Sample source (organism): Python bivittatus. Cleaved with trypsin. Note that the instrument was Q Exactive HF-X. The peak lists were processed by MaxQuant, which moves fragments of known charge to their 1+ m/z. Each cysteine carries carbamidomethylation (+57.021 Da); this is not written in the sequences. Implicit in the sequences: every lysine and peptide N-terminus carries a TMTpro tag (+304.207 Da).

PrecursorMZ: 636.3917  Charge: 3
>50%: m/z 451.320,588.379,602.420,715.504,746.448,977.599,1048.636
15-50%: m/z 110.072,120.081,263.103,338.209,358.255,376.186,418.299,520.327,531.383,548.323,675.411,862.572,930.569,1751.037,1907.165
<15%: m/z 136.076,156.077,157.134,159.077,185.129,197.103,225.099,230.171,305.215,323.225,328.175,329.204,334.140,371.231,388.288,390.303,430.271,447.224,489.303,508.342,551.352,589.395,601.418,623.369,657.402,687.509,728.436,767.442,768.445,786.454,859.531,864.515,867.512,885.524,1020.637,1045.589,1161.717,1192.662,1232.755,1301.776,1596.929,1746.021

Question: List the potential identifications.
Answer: LLALFDALASHK [firm, 99%]

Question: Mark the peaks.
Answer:
y1 +K: 451.320
y2 +H: 588.379
y3 +S: 675.411
y3^2: 338.209
y4 +A: 746.448
y5 +L: 859.531
y5^2: 430.271
y6 +A: 930.569
y7 +D: 1045.589
y8 +F: 1192.662
b1 +L: 418.299
b2 +L: 531.383
b3 +A: 602.420
b4 +L: 715.504
b5 +F: 862.572
b6 +D: 977.599
b7 +A: 1048.636
b8 +L: 1161.717
b9 +A: 1232.755
y3-18: 657.402
y3-18^2: 329.204
y4-18: 728.436
b10-18: 1301.776
a1: 390.303
a4: 687.509
a7: 1020.637
parent: 1907.165
LA-28 internal: 157.134
AS internal: 159.077
LA internal: 185.129
SH-28 internal: 197.103
SH internal: 225.099
FD internal: 263.103
FDA internal: 334.140
LFD internal: 376.186
ALFD internal: 447.224
imm(H): 110.072
imm(F): 120.081
tag ion: 305.215

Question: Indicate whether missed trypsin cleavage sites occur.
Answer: Missed sites: 0.

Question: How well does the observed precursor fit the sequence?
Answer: The theoretical value, m/z 636.3918, yields a relative error of -0.2 ppm.